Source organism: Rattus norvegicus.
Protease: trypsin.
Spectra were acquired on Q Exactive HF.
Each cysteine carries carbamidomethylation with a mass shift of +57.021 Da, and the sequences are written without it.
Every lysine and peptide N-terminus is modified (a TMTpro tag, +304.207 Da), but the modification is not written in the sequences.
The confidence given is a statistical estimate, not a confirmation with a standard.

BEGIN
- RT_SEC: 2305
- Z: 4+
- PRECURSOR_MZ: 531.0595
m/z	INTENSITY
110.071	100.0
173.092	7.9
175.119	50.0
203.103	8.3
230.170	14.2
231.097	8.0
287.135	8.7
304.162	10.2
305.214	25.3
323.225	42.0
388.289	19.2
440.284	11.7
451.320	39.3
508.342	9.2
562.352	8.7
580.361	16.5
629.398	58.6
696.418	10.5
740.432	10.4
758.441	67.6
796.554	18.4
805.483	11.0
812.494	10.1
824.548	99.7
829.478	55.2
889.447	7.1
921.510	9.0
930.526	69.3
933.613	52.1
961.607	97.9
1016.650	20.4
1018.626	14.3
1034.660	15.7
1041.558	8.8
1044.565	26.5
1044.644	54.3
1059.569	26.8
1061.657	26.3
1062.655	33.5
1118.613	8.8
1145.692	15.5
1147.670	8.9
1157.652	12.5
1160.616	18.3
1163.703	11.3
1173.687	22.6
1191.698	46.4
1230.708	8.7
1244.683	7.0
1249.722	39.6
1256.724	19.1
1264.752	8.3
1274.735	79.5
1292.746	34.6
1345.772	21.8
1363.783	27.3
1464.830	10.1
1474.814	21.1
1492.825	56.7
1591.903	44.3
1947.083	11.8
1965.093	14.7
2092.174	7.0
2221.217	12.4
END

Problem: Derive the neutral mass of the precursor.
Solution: By the relation M = (m/z − 1.00728) × 4, M is 2120.209 Da.

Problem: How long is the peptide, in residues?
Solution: Length: 13 residues.

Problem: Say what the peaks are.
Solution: immonium H = 110.071, TA internal = 173.092, y1 = 175.119, TE-28 internal = 203.103, TE internal = 231.097, y2-17 = 287.135, y2 = 304.162, whole tag = 305.214, y5 = 629.398, y6-18 = 740.432, y6 = 758.441, a2 = 796.554, b2 = 824.548, y7 = 829.478, y8 = 930.526, a3 = 933.613, b3 = 961.607, a4 = 1034.660, y9-18 = 1041.558, b4-18 = 1044.644, y9 = 1059.569, b4 = 1062.655, y10 = 1160.616, a5 = 1163.703, b5-18 = 1173.687, b5 = 1191.698, a6 = 1264.752, b6-18 = 1274.735, b6 = 1292.746, b7-18 = 1345.772, b7 = 1363.783, a8 = 1464.830, b8-18 = 1474.814, b8 = 1492.825, b9 = 1591.903

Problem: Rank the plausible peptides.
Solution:
#1 SKHTETAEVLLER (confidence 99%)

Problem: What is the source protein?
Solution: 3-hydroxyisobutyryl-CoA hydrolase, mitochondrial (Hibch, Q5XIE6), residues 29 to 41.

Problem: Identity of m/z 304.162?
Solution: Ion y2 is the peak at m/z 304.162: the last 2 residues (ER), charge 1+.

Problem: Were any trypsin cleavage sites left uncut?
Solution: The peptide has 1, after K2.

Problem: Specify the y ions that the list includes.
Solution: y1, y2, y5, y6, y7, y8, y9 and y10.